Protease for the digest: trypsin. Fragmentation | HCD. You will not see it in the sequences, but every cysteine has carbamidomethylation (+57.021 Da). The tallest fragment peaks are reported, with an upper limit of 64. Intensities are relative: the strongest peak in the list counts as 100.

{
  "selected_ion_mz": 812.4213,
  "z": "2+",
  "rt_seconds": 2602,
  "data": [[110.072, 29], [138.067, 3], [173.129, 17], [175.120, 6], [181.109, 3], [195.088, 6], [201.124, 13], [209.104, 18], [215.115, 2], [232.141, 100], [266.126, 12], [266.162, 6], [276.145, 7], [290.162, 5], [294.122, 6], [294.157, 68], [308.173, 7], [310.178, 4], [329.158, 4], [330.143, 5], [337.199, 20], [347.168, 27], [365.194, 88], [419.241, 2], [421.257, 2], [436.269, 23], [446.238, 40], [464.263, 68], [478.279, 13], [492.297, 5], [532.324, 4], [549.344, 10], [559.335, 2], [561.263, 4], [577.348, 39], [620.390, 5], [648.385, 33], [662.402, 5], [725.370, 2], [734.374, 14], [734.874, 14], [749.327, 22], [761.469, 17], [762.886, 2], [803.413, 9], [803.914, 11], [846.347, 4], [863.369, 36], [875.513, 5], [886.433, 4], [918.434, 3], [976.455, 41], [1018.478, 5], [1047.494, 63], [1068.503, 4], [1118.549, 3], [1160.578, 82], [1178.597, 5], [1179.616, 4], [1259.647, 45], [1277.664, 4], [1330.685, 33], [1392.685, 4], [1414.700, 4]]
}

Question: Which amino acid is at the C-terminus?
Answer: R, that is, arginine.

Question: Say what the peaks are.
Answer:
  232.141 y2
  365.194 b4
  1160.578 y11
  464.263 b5
  294.157 b3
  1047.494 y10
  1259.647 y12
  976.455 y9
  446.238 y4
  577.348 b6
  863.369 y8
  648.385 b7
  1330.685 y13
  110.072 immonium H
  347.168 y3
  436.269 a5
  749.327 y7
  337.199 a4
  209.104 internal-HA
  761.469 b8
  734.874 y14++ isotope
  734.374 y14++
  266.126 internal-GHA
  803.914 parent-NH3++
  803.413 parent-H2O++
  276.145 b3-H2O
  308.173 internal-HAV
  175.120 y1
  195.088 internal-GH
  266.162 a3
  620.390 a7
  330.143 y3-NH3
  1178.597 b12
  875.513 b9
  846.347 y8-NH3
  329.158 y3-H2O
  1277.664 b13
  561.263 y5
  181.109 internal-HA-CO
  559.335 b6-H2O
  762.886 y15++
  421.257 internal-HAVL
  725.370 b15++
  215.115 y2-NH3

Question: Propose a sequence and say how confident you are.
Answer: VGHAVLAINGMDVN[+0.9840]GR [high, 99%]

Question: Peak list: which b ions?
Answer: b3, b4, b5, b6, b7, b8, b9, b12, b13 and b15.